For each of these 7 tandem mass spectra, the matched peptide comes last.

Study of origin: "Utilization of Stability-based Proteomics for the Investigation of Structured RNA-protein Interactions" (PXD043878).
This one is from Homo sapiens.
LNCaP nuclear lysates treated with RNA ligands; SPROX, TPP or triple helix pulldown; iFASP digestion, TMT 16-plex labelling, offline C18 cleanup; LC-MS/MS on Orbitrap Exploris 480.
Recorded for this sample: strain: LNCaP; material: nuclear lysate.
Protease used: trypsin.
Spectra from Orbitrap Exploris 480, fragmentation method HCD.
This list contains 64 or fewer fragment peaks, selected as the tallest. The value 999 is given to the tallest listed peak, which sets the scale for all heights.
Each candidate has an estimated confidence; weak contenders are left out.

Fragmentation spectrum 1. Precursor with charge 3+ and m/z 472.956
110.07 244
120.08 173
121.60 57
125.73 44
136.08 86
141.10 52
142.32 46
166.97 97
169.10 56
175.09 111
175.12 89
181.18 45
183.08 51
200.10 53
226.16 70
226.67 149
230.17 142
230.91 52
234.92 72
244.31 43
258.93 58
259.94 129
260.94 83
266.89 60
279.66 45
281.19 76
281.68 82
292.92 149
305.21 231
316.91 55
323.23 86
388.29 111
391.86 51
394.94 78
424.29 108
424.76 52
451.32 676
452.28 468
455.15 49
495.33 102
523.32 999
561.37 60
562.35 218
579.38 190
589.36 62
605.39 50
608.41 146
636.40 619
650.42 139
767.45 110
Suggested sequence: (tmtpro)-FALMAQK(tmtpro) - 0.99
Modified residues: a TMTpro tag on the N-terminus and a TMTpro tag on K7
Formula: C53[13C]14H111N11[15N]4O15S
Matched intensity: 63%
Bonds covered: 6 of 6
Observed mass: 1415.846 Da
Peak labels:
m/z 451.32: y1
m/z 226.16: y1^2+
m/z 579.38: y2
m/z 650.42: y3
m/z 452.28: b1
m/z 523.32: b2
m/z 636.40: b3
m/z 767.45: b4
m/z 561.37: y2-H2O
m/z 562.35: y2-NH3
m/z 281.68: y2-NH3^2+
m/z 424.29: a1
m/z 495.33: a2
m/z 608.41: a3
m/z 200.10: int. AQ
m/z 120.08: immonium F
m/z 305.21: tag ion

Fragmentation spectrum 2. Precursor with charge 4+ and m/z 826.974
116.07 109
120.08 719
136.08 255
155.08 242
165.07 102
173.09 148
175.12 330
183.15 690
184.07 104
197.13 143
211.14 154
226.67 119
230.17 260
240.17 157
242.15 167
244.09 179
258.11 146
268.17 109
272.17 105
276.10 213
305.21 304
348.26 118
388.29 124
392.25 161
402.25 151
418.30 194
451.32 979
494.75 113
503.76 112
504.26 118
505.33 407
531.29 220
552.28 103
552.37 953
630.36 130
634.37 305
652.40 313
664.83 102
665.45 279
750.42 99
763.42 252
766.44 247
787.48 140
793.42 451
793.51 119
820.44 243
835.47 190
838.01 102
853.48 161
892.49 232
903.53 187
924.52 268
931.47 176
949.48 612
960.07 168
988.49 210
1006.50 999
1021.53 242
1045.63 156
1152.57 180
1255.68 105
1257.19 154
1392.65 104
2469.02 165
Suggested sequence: (tmtpro)-SLEEGEGPIAVIMTPTRELALQITK(tmtpro) - 0.99
Modified residues: a TMTpro tag on the N-terminus and a TMTpro tag on K25
Formula: C134[13C]14H252N32[15N]4O45S
Matched intensity: 52%
Bonds covered: 15 of 24
Observed mass: 3303.867 Da
Peak labels:
m/z 451.32: y1
m/z 552.37: y2
m/z 665.45: y3
m/z 793.51: y4
m/z 787.48: y11^2+
m/z 838.01: y12^2+
m/z 903.53: y13^2+
m/z 960.07: y14^2+
m/z 392.25: b1
m/z 505.33: b2
m/z 634.37: b3
m/z 763.42: b4
m/z 820.44: b5
m/z 949.48: b6
m/z 1006.50: b7
m/z 931.47: b6-H2O
m/z 988.49: b7-H2O
m/z 155.08: int. GP
m/z 183.15: int. PI-CO
m/z 211.14: int. PI
m/z 242.15: int. LQ
m/z 244.09: int. GEG
m/z 268.17: int. GPI
m/z 305.21: tag ion

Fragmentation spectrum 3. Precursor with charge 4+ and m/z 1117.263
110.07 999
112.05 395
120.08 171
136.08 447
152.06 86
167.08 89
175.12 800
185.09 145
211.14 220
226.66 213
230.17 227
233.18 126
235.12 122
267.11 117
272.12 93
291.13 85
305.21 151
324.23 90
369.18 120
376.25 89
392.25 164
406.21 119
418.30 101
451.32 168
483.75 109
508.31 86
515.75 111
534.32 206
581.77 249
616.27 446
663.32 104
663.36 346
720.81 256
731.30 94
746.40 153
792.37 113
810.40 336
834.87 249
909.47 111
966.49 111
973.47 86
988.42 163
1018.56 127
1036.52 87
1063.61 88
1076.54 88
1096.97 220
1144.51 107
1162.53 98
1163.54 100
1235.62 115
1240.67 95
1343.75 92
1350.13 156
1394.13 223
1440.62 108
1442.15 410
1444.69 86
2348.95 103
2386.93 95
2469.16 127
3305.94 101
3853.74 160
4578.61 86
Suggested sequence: (tmtpro)-SAAEM(ox)YGSVTEHPSPSPLLSSSFDLDYDFQRDYYDR - 0.90
Modified residues: a TMTpro tag on the N-terminus and oxidation on M5
Formula: C191[13C]7H286N46[15N]2O68S
Matched intensity: 65%
Bonds covered: 13 of 35
Observed mass: 4465.023 Da
Peak labels:
m/z 175.12: y1
m/z 616.27: y4
m/z 731.30: y5
m/z 1162.53: y8
m/z 581.77: y8^2+
m/z 1440.62: y10
m/z 720.81: y10^2+
m/z 834.87: y12^2+
m/z 1350.13: y22^2+
m/z 1442.15: y24^2+
m/z 392.25: b1
m/z 534.32: b3
m/z 663.36: b4
m/z 810.40: b5
m/z 973.47: b6
m/z 792.37: b12^2+
m/z 1144.51: y8-H2O
m/z 746.40: b5-CH4SO
m/z 909.47: b6-CH4SO
m/z 966.49: b7-CH4SO
m/z 167.08: int. PS-H2O
m/z 185.09: int. PS
m/z 211.14: int. PL
m/z 235.12: int. HP
m/z 267.11: int. EH
m/z 272.12: int. AAE
m/z 324.23: int. PLL
m/z 369.18: int. PSPS
m/z 508.31: int. PSPLL
m/z 110.07: immonium H
m/z 120.08: immonium F
m/z 136.08: immonium Y
m/z 305.21: tag ion
m/z 1163.54: y8 isotope

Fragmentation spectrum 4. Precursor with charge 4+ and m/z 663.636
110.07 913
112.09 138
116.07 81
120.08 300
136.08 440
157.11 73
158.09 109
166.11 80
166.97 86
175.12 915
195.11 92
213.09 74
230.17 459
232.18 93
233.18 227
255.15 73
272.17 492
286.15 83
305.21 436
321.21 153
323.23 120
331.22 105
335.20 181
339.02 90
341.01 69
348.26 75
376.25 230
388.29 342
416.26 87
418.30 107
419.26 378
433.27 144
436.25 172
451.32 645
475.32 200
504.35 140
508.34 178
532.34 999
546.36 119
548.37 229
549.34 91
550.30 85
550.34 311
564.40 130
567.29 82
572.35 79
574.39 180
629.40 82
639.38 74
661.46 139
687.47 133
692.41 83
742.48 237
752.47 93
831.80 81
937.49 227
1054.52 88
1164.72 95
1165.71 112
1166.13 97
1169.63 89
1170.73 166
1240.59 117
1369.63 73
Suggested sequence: (tmtpro)-K(tmtpro)IK(tmtpro)EGMDMNYIIQR - 0.90
Modified residues: a TMTpro tag on the N-terminus, a TMTpro tag on K1 and a TMTpro tag on K3
Formula: C99[13C]21H202N24[15N]6O31S2
Matched intensity: 22%
Bonds covered: 6 of 13
Observed mass: 2650.515 Da
Peak labels:
m/z 175.12: y1
m/z 416.26: y3
m/z 692.41: y5
m/z 937.49: y7
m/z 1240.59: y10
m/z 1369.63: y11
m/z 572.35: b7^3+
m/z 157.11: y1-H2O
m/z 158.09: y1-NH3
m/z 286.15: y2-NH3
m/z 112.09: immonium R-NH3
m/z 136.08: immonium Y
m/z 305.21: tag ion

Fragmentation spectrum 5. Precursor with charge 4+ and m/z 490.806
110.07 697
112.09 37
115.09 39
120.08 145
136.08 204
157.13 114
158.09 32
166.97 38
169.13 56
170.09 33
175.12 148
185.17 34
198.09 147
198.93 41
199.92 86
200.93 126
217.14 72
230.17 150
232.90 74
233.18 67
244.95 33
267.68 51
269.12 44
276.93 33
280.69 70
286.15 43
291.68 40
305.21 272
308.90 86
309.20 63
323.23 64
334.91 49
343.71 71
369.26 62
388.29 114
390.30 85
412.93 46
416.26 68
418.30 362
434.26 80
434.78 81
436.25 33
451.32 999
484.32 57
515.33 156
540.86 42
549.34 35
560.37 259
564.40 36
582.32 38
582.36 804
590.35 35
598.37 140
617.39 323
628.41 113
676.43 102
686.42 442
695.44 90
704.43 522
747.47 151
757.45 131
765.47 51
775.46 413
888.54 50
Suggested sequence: (tmtpro)-K(tmtpro)MVLDHLVIQR - 0.99
Modified residues: a TMTpro tag on the N-terminus and a TMTpro tag on K1
Formula: C76[13C]14H156N20[15N]4O21S
Matched intensity: 22%
Bonds covered: 9 of 10
Observed mass: 1959.195 Da
Peak labels:
m/z 175.12: y1
m/z 416.26: y3
m/z 515.33: y4
m/z 628.41: y5
m/z 765.47: y6
m/z 369.26: b1^2+
m/z 434.78: b2^2+
m/z 484.32: b3^2+
m/z 540.86: b4^2+
m/z 598.37: b5^2+
m/z 158.09: y1-NH3
m/z 286.15: y2-NH3
m/z 110.07: immonium H
m/z 112.09: immonium R-NH3
m/z 305.21: tag ion

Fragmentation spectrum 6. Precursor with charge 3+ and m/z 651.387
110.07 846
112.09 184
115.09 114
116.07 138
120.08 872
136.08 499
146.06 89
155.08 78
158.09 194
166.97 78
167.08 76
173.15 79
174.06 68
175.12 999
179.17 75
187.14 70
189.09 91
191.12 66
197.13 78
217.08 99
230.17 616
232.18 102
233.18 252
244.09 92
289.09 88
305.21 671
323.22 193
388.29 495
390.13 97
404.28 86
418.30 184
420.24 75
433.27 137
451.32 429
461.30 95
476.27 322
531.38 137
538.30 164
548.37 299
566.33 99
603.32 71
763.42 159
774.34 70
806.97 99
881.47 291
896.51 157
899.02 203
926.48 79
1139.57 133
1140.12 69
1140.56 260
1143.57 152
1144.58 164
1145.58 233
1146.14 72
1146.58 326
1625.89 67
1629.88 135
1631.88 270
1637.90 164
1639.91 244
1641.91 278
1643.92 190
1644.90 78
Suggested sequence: (ac)-MDTLDRVVK(tmtpro)PK(tmtpro) - 0.90
Modified residues: acetylation on the N-terminus, a TMTpro tag on K9 and a TMTpro tag on K11
Formula: C74[13C]14H152N18[15N]4O24S
Matched intensity: 15%
Bonds covered: 6 of 10
Observed mass: 1951.139 Da
Peak labels:
m/z 451.32: y1
m/z 548.37: y2
m/z 174.06: b1
m/z 289.09: b2
m/z 390.13: b3
m/z 774.34: b6
m/z 146.06: a1
m/z 112.09: immonium R-NH3
m/z 305.21: tag ion

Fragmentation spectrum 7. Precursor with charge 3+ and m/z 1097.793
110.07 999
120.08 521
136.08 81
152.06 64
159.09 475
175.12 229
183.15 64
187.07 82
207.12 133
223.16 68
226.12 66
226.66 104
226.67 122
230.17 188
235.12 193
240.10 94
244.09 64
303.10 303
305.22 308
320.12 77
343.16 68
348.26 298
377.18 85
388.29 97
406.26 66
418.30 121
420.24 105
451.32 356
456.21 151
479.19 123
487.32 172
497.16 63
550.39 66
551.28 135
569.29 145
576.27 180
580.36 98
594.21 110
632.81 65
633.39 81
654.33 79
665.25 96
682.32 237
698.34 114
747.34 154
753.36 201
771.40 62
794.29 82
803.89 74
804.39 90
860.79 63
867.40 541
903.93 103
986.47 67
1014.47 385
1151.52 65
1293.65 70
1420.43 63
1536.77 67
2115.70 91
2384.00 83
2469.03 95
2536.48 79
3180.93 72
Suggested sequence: (tmtpro)-DMMANFHLNDLEAPHEDDAEGEGEWD - 0.90
Modified residues: a TMTpro tag on the N-terminus
Formula: C133[13C]7H200N34[15N]2O52S2
Matched intensity: 59%
Bonds covered: 12 of 25
Observed mass: 3290.357 Da
Peak labels:
m/z 320.12: y2
m/z 420.24: b1
m/z 551.28: b2
m/z 682.32: b3
m/z 753.36: b4
m/z 867.40: b5
m/z 1014.47: b6
m/z 1151.52: b7
m/z 576.27: b7^2+
m/z 632.81: b8^2+
m/z 747.34: b10^2+
m/z 803.89: b11^2+
m/z 903.93: b13^2+
m/z 654.33: a3
m/z 986.47: a6
m/z 187.07: int. DA
m/z 207.12: int. PH-CO
m/z 235.12: int. PH
m/z 244.09: int. GEG
m/z 343.16: int. LND
m/z 479.19: int. PHED
m/z 497.16: int. HEDD
m/z 594.21: int. PHEDD
m/z 665.25: int. PHEDDA
m/z 110.07: immonium H
m/z 120.08: immonium F
m/z 159.09: immonium W
m/z 305.22: tag ion
m/z 804.39: b11^2+ isotope